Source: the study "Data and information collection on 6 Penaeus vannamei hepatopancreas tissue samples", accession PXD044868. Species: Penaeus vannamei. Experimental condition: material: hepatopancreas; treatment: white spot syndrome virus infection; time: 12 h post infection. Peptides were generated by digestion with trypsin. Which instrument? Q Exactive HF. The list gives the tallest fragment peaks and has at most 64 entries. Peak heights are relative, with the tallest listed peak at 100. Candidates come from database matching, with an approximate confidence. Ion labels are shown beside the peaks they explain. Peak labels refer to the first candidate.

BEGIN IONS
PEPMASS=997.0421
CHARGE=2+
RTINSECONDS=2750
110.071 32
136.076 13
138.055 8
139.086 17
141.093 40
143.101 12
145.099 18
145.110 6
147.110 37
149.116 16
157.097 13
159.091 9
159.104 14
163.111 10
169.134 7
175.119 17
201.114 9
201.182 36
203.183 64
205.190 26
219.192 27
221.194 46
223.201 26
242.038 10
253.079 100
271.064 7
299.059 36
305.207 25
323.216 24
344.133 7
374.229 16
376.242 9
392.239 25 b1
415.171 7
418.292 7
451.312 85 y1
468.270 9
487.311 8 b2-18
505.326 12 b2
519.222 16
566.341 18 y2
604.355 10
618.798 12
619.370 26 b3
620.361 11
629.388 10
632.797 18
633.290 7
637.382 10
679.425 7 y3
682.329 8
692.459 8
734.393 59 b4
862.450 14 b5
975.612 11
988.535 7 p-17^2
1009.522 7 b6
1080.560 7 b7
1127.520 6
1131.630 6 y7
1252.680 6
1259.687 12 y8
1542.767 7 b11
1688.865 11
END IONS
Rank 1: (+304.21)-SLNN(+0.98)QFASFIDK(+304.21) (0.95)
Modified residues: an iTRAQ 8-plex tag on the N-terminus, deamidation on N4 and an iTRAQ 8-plex tag on K12; Elemental formula: C76[13C]14H141N21[15N]2O27; Precursor mass error: -4.1 ppm; Intensity explained: 25%; Cleavages seen: 10 of 11; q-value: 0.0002; From protein: Keratin, type II cytoskeletal 1 (KRT1, P04264); Position in protein: 186-197; Residues whose order the peaks leave open: S8-F9